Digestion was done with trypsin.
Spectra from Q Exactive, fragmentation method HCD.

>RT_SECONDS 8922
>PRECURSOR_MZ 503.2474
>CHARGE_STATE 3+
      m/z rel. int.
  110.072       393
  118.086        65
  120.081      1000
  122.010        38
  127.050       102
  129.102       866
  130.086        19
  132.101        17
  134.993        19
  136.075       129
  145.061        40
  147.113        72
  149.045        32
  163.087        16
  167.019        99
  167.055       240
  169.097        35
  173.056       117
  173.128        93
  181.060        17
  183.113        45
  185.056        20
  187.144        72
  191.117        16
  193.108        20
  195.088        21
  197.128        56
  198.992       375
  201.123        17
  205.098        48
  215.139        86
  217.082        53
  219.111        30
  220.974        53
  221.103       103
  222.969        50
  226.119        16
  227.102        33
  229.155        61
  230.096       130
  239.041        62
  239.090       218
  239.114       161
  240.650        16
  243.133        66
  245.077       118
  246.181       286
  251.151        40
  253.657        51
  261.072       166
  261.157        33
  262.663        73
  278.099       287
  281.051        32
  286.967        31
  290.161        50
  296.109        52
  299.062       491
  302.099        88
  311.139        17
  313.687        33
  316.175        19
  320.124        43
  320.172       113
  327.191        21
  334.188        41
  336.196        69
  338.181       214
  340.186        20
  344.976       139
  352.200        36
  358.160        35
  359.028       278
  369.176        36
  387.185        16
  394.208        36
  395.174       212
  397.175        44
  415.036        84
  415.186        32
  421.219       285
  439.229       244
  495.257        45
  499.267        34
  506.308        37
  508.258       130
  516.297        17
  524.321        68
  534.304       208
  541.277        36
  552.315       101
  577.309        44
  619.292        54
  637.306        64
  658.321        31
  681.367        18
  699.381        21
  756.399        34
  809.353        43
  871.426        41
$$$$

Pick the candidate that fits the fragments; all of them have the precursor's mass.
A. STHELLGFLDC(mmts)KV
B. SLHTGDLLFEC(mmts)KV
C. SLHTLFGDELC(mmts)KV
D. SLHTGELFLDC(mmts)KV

Answer: C (SLHTLFGDELC(mmts)KV).

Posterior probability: 99%
Ion assignments: 110.072: immonium H, 118.086: y1, 120.081: immonium F, 173.128: a2, 183.113: b2-H2O, 201.123: b2, 229.155: y2-NH3, 246.181: y2, 302.099: internal-GDE, 320.124: internal-FGD, 320.172: b3-H2O, 334.188: internal-LHT-H2O, 338.181: b3, 352.200: internal-LHT, 358.160: internal-DEL, 395.174: y3, 421.219: b4-H2O, 439.229: b4, 499.267: internal-HTLF, 508.258: y4, 524.321: a5, 534.304: b5-H2O, 552.315: b5, 619.292: y5-H2O, 637.306: y5, 681.367: b6-H2O, 699.381: b6, 756.399: b7, 809.353: y7, 871.426: b8